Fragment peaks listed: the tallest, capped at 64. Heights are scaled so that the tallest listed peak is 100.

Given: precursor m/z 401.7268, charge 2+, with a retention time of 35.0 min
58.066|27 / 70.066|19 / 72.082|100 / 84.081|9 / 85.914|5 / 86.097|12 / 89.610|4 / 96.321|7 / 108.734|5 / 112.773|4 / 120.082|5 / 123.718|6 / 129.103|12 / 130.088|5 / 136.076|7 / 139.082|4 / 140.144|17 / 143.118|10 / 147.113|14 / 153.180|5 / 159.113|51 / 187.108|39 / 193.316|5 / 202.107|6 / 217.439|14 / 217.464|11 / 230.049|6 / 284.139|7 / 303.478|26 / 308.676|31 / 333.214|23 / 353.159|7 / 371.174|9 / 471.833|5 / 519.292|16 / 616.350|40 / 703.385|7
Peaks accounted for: y(1)+ 147.113, y(3)+ 333.214, y(4)+ 519.292, y(5)+ 616.350, y(5)++ 308.676, y(6)+ 703.385, b(2)+ 187.108, y(1)-H2O+ 129.103, y(1)-NH3+ 130.088, a(2)+ 159.113, internal PW 284.139, internal SPW-H2O 353.159, internal SPW 371.174, imm(P) 70.066, imm(V) 72.082, imm(K-NH3) 84.081
ID: VSPWSVK (0.99)
PTMs: none | Calculated monoisotopic mass: 801.4385 Da | Precursor mass error: +0.7 ppm | Intensity explained: 67% | Neutral mass: 801.439 Da | Residues the ladder does not order: S5-V6

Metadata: Organism of origin: Drosophila melanogaster. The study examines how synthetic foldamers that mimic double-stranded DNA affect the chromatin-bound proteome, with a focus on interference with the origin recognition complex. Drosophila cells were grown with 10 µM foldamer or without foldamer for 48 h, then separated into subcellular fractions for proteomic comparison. Conditions of this sample: material: cultured cells; medium: Schneider's Drosophila medium; time: 48 h. Protein digestion was performed with trypsin. The peptide ions were fragmented by HCD; the mass spectrometer was Q Exactive HF.